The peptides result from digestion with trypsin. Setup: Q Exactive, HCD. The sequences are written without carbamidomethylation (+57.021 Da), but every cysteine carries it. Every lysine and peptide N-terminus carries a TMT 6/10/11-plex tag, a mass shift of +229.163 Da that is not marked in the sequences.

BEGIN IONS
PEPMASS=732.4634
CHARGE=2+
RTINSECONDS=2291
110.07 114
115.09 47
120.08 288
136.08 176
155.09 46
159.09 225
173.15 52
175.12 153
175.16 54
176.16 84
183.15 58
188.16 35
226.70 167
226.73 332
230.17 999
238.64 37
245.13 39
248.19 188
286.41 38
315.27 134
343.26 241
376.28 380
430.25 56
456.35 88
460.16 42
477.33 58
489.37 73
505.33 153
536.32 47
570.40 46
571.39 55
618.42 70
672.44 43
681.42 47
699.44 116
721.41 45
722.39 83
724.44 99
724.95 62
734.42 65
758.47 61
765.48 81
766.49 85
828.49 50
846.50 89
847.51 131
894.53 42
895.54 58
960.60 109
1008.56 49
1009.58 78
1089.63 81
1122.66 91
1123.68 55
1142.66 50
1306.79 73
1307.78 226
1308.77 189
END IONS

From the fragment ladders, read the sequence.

Neutral precursor mass: 1462.912 Da, from m/z 732.4634 at charge 2+.

y series from the C-terminal end, starting value H2O + H+ (19.018):
y1 376.28: +357.26 = K(+229.16)
y2 505.33: +129.05 = E
y3 618.42: +113.09 = L/I
y4 765.48: +147.06 = F
y5 894.53: +129.05 = E
y6 1008.56: +114.03 = N
Whole peptide (MH+) minus the last y ion: 455.36 = a stretch of undetermined residues

b ions, from the N-terminus, starting at a proton (1.007):
b1 343.26: +342.25 = L/I with the terminal +229.16
b2 456.35: +113.09 = L/I
b3 570.40: +114.05 = N
b4 699.44: +129.04 = E
b5 846.50: +147.06 = F
Delta mass, final b ion to full peptide (MH+ minus water): 599.41 = a stretch of undetermined residues

Calculated mass 1462.880 Da; matched peptide LLNEFIEK. The masses do not tell L from I, so that choice is not read from the ladders.

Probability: 0.90
Alternative assignments: ILNEFIEK (confidence 0.10)
Interpreted peaks, assuming the first: y1 = 376.28, y2 = 505.33, y3 = 618.42, y4 = 765.48, y5 = 894.53, y6 = 1008.56, b1 = 343.26, b2 = 456.35, b3 = 570.40, b4 = 699.44, b5 = 846.50, b4-H2O = 681.42, b5-H2O = 828.49, a1 = 315.27, Imm-F = 120.08, tag ion = 230.17